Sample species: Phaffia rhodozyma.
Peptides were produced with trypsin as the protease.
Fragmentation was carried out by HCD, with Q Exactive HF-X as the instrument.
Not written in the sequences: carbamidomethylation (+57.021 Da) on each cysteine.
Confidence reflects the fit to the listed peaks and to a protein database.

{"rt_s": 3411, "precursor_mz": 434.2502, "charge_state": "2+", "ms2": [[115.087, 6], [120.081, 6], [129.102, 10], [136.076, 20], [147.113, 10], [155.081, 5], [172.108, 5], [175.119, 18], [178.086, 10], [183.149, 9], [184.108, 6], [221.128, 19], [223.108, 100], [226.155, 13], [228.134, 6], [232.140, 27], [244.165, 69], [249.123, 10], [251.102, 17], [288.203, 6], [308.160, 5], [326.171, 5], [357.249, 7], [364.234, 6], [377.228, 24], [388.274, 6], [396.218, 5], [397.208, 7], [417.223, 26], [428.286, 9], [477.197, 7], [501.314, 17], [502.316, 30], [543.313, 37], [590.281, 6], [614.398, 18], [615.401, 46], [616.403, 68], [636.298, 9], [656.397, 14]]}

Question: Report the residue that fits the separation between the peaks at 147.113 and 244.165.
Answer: The peaks are 97.052 apart, matching proline (P) with residue mass 97.053.

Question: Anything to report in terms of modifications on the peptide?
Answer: None to report.

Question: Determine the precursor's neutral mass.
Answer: The value is 866.486 Da, the product of (m/z − 1.00728) and 2.

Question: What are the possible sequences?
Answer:
- NPLDALPK [high, 99%]

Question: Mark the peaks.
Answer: y2 at 244.17 | y5 at 543.31 | y7^2 at 377.23 | y6 at 656.40 | y2-18 at 226.16 | y1 at 147.11 | y1-18 at 129.10 | y4 at 428.29 | internal-PLDA at 397.21 | y3 at 357.25 | a2 at 184.11 | internal-PLD at 326.17 | b3-17 at 308.16

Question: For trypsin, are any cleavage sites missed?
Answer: Zero.

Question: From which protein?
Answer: Translation elongation factor EF-1 gamma (A0A0F7SRQ0), residues 260 to 267.

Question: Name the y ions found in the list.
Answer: y1, y2, y3, y4, y5, y6 and y7.